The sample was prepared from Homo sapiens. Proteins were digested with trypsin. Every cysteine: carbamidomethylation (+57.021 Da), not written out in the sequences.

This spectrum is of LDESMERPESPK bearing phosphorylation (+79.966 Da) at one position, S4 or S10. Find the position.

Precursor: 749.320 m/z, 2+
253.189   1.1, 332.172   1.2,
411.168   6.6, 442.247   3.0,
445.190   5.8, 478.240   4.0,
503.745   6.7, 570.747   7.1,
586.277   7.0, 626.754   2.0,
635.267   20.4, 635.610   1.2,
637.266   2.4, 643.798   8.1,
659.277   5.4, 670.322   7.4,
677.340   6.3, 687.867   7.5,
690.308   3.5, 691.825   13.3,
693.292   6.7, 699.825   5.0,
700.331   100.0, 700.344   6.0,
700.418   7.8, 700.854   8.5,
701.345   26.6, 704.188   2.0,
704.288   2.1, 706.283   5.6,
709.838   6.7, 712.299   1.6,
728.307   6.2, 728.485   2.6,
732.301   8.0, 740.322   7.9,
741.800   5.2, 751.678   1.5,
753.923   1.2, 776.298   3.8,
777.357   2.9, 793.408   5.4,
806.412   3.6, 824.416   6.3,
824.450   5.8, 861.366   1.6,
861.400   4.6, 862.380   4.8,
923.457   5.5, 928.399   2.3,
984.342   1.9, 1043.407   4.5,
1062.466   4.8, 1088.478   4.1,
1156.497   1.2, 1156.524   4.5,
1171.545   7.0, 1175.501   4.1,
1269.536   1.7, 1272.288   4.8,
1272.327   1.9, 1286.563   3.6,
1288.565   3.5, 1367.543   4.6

The ions y3 at 411.168, b4 at 445.190 and b7 at 861.400 fit S10 and not S4. The peptide is LDESMERPES(+79.97)PK, with the modification on S10.

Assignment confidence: 99%
Interpreted peaks:
ion	m/z
y3	411.17
b4	445.19
y8-H3PO4++	478.24
y9++	570.75
y10-H3PO4++	586.28
y10-NH3++	626.75
y10++	635.27
y5	637.27
y11-H3PO4++	643.80
p-H3PO4++	700.33
p-H2O++	740.32
b7	861.40
b10-H3PO4	1156.50
y10-H3PO4	1171.55
y10	1269.54
y11-H3PO4	1286.56
y11-NH3	1367.54